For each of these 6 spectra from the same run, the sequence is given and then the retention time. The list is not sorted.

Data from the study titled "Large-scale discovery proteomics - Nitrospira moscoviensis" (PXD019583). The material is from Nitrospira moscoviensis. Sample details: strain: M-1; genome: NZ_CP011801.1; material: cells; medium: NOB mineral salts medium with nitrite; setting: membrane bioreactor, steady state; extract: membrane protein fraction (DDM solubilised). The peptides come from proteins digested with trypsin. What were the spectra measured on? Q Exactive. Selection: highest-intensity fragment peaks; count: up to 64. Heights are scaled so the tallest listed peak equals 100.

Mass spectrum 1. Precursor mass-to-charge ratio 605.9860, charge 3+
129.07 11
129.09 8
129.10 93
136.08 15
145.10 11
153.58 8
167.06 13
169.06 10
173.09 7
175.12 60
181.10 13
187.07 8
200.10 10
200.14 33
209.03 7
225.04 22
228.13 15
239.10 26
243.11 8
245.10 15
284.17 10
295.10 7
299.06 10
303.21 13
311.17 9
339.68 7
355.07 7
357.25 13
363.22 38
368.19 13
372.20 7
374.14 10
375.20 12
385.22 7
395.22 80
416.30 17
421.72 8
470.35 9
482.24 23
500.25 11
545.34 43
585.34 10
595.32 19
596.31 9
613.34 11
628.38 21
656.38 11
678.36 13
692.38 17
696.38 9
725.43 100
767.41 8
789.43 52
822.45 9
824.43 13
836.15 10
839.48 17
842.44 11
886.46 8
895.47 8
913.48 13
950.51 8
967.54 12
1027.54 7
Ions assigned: 175.12 y1, 303.21 y2, 416.30 y3, 545.34 y4, 692.38 y5, 789.43 y6, 395.22 y6++, 187.07 b2, 500.25 b5, 613.34 b6, 842.44 b9, 421.72 b9++, 913.48 b10, 200.14 y3-NH3++, 628.38 y5-CH4SO, 725.43 y6-CH4SO, 363.22 y6-CH4SO++, 839.48 y7-CH4SO, 886.46 y7-NH3, 169.06 b2-H2O, 368.19 b4-H2O, 482.24 b5-H2O, 595.32 b6-H2O, 596.31 b6-NH3, 696.38 b7-H2O, 767.41 b8-H2O, 824.43 b9-H2O, 895.47 b10-H2O, 585.34 a6, 129.07 int(GA), 145.10 int(TA-CO), 173.09 int(TA), 200.10 int(AGA), 228.13 int(NI), 243.11 int(GAN), 245.10 int(PM(ox)), 374.14 int(PM(ox)E)
Top hit: EGAKNITAGANPM(ox)EIKR (prob. 99%)
Elution time: 11.3 minutes

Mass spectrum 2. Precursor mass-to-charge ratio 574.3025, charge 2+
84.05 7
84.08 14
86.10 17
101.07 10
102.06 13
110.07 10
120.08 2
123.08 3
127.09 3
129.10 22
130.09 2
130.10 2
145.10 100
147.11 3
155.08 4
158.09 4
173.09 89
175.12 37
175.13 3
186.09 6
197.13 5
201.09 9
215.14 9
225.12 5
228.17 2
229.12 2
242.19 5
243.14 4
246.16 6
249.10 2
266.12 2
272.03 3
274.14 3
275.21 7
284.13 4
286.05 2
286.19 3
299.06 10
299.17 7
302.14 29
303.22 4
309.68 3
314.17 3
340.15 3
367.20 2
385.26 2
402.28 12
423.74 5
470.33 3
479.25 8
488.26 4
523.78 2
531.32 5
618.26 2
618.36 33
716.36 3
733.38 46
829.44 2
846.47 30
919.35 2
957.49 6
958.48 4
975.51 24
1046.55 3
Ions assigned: 175.12 y1, 303.22 y2, 402.28 y3, 531.32 y4, 618.36 y5, 309.68 y5++, 733.38 y6, 367.20 y6++, 846.47 y7, 423.74 y7++, 975.51 y8, 488.26 y8++, 1046.55 y9, 523.78 y9++, 173.09 b2, 302.14 b3, 158.09 y1-NH3, 286.19 y2-NH3, 385.26 y3-NH3, 716.36 y6-NH3, 829.44 y7-NH3, 958.48 y8-NH3, 479.25 y8-H2O++, 155.08 b2-H2O, 284.13 b3-H2O, 145.10 a2, 274.14 a3, 201.09 int(AE), 215.14 int(EL-CO), 225.12 int(EL-H2O), 228.17 int(VK), 229.12 int(LD), 243.14 int(EL), 314.17 int(AEL), 84.05 imm(E-H2O), 84.08 imm(K-NH3), 86.10 imm(L/I), 102.06 imm(E)
Top hit: TAELDSEVKR (prob. 99%)
Elution time: 9.7 minutes

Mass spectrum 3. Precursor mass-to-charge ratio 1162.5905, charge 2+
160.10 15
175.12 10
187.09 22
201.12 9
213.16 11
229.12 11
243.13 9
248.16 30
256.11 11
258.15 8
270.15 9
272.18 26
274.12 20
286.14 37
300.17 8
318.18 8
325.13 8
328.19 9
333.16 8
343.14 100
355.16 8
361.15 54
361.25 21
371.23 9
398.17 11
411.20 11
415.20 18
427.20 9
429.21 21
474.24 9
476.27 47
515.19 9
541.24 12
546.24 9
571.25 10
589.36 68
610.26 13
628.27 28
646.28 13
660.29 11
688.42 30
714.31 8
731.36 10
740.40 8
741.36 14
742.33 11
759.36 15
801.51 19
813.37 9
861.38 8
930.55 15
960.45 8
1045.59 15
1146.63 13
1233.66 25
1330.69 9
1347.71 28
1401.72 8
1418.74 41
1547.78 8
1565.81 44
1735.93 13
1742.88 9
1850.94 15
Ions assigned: 248.16 y2, 361.25 y3, 476.27 y4, 589.36 y5, 688.42 y6, 801.51 y7, 930.55 y8, 1045.59 y9, 1146.63 y10, 1233.66 y11, 1347.71 y12, 1418.74 y13, 1565.81 y14, 1735.93 y16, 1850.94 y17, 361.15 b3, 474.24 b4, 646.28 b6, 1330.69 y12-NH3, 1401.72 y13-NH3, 343.14 b3-H2O, 571.25 b5-H2O, 628.27 b6-H2O, 741.36 b7-H2O, 333.16 a3, 201.12 int(ID-CO), 213.16 int(LV), 229.12 int(ID), 243.13 int(EL), 256.11 int(SW-H2O), 272.18 int(WI-CO), 274.12 int(SW), 286.14 int(IDG), 300.17 int(WI), 318.18 int(GLF), 328.19 int(VLD), 415.20 int(WID)
Top hit: SSWIDGLFANSTDELVLDLTK (prob. 99%)
Elution time: 41.1 minutes

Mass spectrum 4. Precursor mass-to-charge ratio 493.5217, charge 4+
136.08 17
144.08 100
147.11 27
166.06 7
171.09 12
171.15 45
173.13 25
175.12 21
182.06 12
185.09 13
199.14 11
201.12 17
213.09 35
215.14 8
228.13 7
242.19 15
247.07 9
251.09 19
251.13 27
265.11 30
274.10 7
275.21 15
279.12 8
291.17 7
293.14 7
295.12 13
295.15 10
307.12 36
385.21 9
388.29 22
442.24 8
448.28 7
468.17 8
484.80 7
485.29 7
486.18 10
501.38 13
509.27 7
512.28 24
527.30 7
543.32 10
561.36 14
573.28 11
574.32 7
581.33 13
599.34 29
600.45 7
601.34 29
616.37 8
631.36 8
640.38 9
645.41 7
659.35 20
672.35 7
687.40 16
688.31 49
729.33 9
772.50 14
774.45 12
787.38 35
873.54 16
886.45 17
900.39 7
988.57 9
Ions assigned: 147.11 y1, 275.21 y2, 388.29 y3, 501.38 y4, 600.45 y5, 772.50 y7, 873.54 y8, 988.57 y9, 543.32 y10++, 199.14 b2, 527.30 b5, 640.38 b6, 886.45 b8, 171.15 a2, 274.10 int(DTG), 385.21 int(GDVI), 442.24 int(GRDL), 486.18 int(PDTGD)
Top hit: VVGRDLMDPDTGDVILKK (prob. 99%)
Elution time: 22.5 minutes

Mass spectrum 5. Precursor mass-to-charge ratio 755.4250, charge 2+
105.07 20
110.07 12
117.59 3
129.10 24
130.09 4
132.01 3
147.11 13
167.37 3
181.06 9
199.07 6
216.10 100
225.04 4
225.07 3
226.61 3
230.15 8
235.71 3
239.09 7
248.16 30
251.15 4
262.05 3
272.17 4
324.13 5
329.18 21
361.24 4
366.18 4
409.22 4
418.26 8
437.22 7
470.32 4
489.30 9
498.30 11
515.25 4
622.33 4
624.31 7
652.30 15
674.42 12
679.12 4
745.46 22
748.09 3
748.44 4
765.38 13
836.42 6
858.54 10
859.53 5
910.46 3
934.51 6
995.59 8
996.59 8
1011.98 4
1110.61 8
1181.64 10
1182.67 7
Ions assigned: 147.11 y1, 248.16 y2, 361.24 y3, 418.26 y4, 489.30 y5, 674.42 y7, 745.46 y8, 858.54 y9, 995.59 y10, 498.30 y10++, 1110.61 y11, 216.10 b2, 329.18 b3, 515.25 b5, 652.30 b6, 765.38 b7, 836.42 b8, 129.10 y1-H2O, 130.09 y1-NH3, 230.15 y2-H2O, 199.07 b2-NH3, 624.31 a6, 251.15 int(HL), 324.13 int(ADH), 366.18 int(DHL), 437.22 int(IADH), 110.07 imm(H), 996.59 y10 isotope
Top hit: SQIADHLAGKAGITK (prob. 99%)
Elution time: 13.7 minutes

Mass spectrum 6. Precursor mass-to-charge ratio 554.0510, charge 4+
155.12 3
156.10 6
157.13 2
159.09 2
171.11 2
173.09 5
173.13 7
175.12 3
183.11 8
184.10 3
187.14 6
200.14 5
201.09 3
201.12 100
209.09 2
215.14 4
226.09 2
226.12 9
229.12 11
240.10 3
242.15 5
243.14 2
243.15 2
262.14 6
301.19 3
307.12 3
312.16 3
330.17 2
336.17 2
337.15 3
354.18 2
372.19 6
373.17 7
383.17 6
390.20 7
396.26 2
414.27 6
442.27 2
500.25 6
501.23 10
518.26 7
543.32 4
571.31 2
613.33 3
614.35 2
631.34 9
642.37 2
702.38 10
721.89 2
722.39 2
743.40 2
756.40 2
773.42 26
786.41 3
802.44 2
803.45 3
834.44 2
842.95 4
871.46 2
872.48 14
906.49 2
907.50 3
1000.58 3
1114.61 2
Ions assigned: 262.14 y2, 390.20 y3, 518.26 y4, 631.34 y5, 702.38 y6, 773.42 y7, 872.48 y8, 1000.58 y9, 721.89 y13++, 786.41 y14++, 842.95 y15++, 229.12 b2, 330.17 b3, 372.19 y3-H2O, 373.17 y3-NH3, 500.25 y4-H2O, 501.23 y4-NH3, 613.33 y5-H2O, 834.44 y15-NH3++, 312.16 b3-H2O, 201.12 a2, 171.11 int(VA), 173.09 int(TA), 187.14 int(LT-CO), 200.14 int(AK), 201.09 int(EA), 215.14 int(LT), 242.15 int(LQ), 243.15 int(NK), 301.19 int(TAK), 414.27 int(LTAK), 722.39 y13++ isotope
Top hit: DLTAKLEAEQNKVAALQQDK (prob. 99%)
Elution time: 25.2 minutes